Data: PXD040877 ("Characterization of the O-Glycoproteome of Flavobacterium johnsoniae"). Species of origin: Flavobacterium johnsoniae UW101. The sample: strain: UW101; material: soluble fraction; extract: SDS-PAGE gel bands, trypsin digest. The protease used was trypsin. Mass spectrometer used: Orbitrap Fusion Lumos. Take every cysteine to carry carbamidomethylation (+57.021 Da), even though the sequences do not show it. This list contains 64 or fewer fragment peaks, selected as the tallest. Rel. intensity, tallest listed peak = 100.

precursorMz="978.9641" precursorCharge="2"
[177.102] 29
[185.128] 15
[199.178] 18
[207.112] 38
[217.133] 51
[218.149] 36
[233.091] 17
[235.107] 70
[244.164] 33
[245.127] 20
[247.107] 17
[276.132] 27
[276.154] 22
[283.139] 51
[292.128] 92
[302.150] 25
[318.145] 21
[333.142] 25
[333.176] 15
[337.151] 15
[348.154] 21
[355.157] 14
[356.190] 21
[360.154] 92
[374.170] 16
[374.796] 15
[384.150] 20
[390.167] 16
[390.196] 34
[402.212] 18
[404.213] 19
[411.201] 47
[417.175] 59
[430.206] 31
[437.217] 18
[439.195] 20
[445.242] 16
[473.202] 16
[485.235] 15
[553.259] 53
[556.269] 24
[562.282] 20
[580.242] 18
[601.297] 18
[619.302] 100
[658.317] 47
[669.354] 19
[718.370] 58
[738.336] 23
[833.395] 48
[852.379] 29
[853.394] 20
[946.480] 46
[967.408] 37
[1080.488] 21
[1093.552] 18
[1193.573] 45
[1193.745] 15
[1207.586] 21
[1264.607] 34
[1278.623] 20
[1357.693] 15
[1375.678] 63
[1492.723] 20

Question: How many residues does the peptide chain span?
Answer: Its length is 17 residues.

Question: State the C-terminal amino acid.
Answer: Lysine (K)

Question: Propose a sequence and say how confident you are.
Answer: YGPFDIALIDNGQYNEK - confident, 99%

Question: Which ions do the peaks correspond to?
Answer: 553.259: y4; 1193.573: y10; 967.408: y8; 1264.607: y11; 390.196: y3; 852.379: y7; 738.336: y6; 276.154: y2; 1080.488: y9; 318.145: b3; 1492.723: y13; 580.242: b5

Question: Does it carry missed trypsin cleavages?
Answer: No, none.

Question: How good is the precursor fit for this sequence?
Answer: theoretical_mz=978.9705; error=-6.6 ppm.